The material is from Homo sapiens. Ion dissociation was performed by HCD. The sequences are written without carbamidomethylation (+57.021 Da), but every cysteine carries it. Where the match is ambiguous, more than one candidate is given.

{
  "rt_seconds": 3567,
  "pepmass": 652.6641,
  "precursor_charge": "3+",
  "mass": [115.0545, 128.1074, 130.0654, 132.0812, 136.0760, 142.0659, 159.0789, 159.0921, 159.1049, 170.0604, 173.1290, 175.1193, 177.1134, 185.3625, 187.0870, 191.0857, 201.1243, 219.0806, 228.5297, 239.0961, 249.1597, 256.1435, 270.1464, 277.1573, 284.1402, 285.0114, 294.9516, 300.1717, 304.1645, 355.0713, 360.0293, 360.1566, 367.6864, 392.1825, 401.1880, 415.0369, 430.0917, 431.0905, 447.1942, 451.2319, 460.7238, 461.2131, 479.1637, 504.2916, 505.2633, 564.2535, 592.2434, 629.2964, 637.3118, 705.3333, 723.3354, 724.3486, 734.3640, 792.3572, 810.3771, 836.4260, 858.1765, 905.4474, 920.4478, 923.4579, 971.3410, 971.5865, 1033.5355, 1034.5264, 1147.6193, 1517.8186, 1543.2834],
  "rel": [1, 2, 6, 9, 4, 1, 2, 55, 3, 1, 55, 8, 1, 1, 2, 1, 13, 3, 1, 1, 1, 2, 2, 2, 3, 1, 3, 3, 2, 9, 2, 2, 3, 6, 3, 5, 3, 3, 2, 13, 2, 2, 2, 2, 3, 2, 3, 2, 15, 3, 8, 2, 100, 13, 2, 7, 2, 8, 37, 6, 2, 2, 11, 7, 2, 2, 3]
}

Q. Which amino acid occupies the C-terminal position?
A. R (arginine).

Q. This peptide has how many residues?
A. Residues: 15.

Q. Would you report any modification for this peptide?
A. No modification to report.

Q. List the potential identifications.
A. SISMIDYLIWPWFER
Posterior probability: 99%

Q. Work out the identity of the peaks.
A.
- immonium Y, 136.0760
- immonium W, 159.0921
- a2, 173.1290
- y1, 175.1193
- SM-CO internal, 191.0857
- b2, 201.1243
- SM internal, 219.0806
- YL-CO internal, 249.1597
- WP-CO internal, 256.1435
- b3-H2O, 270.1464
- YL internal, 277.1573
- WP internal, 284.1402
- IW internal, 300.1717
- y2, 304.1645
- y5++, 367.6864
- IDY internal, 392.1825
- b4-H2O, 401.1880
- SMID internal, 447.1942
- y3, 451.2319
- y6++, 460.7238
- b6-H2O, 629.2964
- y4, 637.3118
- y5, 734.3640
- b7-H2O, 792.3572
- b7, 810.3771
- b8-H2O, 905.4474
- y6, 920.4478
- b8, 923.4579
- y7, 1033.5355